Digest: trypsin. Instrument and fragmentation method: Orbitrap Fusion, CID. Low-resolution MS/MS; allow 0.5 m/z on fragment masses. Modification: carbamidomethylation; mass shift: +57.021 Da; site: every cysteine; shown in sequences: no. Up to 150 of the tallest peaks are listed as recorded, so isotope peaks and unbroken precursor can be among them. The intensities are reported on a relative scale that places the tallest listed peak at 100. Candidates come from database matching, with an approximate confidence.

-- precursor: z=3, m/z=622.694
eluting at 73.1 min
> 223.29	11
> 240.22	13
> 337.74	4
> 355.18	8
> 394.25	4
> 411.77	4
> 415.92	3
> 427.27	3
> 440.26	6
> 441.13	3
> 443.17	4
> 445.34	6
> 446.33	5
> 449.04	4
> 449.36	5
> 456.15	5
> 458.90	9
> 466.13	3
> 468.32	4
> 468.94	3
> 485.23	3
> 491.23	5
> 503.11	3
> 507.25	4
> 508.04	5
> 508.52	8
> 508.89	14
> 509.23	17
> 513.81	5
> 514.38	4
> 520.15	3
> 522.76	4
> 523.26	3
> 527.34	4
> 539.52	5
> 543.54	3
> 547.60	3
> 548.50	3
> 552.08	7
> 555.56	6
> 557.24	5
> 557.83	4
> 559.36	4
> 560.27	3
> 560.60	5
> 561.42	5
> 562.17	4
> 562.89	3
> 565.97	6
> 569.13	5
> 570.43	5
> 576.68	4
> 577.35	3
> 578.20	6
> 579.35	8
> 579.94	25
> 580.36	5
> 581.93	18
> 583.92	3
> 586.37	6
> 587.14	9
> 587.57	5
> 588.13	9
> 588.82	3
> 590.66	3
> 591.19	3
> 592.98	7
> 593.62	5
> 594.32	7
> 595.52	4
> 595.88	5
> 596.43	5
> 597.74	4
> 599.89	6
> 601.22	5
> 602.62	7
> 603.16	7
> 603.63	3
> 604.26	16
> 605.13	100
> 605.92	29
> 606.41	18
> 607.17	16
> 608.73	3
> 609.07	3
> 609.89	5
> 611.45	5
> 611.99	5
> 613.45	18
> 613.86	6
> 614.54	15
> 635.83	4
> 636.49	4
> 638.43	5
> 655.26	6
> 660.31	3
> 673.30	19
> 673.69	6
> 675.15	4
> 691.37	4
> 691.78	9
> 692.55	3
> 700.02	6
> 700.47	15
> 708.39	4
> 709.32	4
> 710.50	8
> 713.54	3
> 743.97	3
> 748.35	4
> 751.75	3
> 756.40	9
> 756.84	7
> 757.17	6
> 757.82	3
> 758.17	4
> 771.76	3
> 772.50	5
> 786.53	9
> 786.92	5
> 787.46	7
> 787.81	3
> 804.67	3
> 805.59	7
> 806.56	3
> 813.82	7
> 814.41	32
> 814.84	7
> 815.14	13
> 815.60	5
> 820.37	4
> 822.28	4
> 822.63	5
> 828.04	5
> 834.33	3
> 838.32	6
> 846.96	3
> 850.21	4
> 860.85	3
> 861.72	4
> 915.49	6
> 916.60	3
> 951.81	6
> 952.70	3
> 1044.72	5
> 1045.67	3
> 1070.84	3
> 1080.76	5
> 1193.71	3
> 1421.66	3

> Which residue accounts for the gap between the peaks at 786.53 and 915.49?
A residue mass of 129.04, that of glutamate (E), matches the observed gap of 128.96.

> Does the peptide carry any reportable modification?
Yes, the peptide is modified: cyclisation to pyroglutamate on the N-terminus.

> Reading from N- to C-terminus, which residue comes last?
Lysine (K).

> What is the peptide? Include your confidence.
(pyro)-QKDLQLLEEIIDKGLK
Match confidence: 0.99
Runners-up: n/a

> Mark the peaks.
223.29 y_4++ or b_2-NH3, 240.22 b_2, 445.34 y_4, 468.32 b_4, 579.35 y_10++ or b_5-NH3, 596.43 b_5, 673.30 y_6, 709.32 b_6, 756.40 y_13++, 786.53 y_7, 814.41 y_14++, 822.63 b_7, 915.49 y_8, 916.60 y_8 isotope, 1193.71 b_10